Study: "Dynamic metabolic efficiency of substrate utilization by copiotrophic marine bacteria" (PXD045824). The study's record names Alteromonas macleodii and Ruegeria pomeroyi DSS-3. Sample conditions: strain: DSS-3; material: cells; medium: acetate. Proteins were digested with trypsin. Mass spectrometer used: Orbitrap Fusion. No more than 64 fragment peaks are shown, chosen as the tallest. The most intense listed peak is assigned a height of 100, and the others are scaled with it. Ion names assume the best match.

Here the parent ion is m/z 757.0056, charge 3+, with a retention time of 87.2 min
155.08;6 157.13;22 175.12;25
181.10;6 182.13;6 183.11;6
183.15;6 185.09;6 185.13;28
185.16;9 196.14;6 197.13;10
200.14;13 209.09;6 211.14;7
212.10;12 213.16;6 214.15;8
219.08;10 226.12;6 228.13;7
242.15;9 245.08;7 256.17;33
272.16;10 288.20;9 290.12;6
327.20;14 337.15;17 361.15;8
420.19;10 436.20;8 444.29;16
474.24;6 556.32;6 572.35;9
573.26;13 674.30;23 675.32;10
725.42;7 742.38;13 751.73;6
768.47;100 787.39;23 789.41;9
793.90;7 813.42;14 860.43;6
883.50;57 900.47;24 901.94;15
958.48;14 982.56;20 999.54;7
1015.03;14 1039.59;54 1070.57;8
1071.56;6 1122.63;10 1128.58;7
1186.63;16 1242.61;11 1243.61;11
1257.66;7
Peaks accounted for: {"175.12": "y_1", "436.20": "y_3", "573.26": "y_4", "674.30": "y_5", "787.39": "y_6", "900.47": "y_7", "999.54": "y_8", "1128.58": "y_9", "1243.61": "y_10", "209.09": "b_2-H2O", "337.15": "b_3-H2O"}
Call: EPQTYEDYDEVIITHTC[Carbamidomethyl]R
Confidence in the match: almost certain
Calculated monoisotopic mass: 2268.0005 Da | Precursor error: -2.4 ppm | Cleavages seen: 9 of 17 | Source protein: ferredoxin--NADP(+) reductase (SPO2637, Q5LQ59) | Protein positions: 144-161 | Organism: Ruegeria pomeroyi | Observed mass: 2267.995 Da | Residues the ladder does not order: E1-Y8, T16-C17
Likely also present: ALAAM[Oxidation]GVDPVQGVLR (2+), giving b_2 185.13, b_3 256.17, y_2 288.20, b_4 327.20, y_4 444.29, b_5 474.24, y_5 572.35, y_7 768.47, y_8 883.50, y_10 1039.59, y_11 1186.63, y_12 1257.66